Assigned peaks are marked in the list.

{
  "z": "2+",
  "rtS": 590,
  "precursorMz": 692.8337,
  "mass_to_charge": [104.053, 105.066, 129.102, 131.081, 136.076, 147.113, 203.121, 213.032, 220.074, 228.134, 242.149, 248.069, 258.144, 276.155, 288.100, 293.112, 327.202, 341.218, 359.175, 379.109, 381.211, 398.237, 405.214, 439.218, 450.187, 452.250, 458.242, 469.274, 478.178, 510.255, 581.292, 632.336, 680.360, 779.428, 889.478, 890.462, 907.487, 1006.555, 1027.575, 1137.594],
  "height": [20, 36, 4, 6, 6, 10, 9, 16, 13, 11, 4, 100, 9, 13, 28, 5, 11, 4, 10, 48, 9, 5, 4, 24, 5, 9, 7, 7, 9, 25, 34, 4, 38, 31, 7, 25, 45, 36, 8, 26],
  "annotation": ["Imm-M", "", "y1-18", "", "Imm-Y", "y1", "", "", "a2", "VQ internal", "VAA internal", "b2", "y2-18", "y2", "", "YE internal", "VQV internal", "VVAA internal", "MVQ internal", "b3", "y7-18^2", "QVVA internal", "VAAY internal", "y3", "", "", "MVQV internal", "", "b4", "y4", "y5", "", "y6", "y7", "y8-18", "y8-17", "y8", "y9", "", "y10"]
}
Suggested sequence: SC[Carbamidomethyl]MVQVVAAYEK
Conf.: 0.99
Other candidates: none found
PTMs: carbamidomethylation on C2; Calculated mass: 1383.6527 Da; Error: +0.1 ppm; Explained intensity: 82%; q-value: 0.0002; Precursor neutral mass: 1383.653 Da

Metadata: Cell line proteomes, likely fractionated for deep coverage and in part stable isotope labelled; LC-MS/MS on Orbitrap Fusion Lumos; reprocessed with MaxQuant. For digestion, trypsin was used. Mass spectrometer: Orbitrap Fusion Lumos.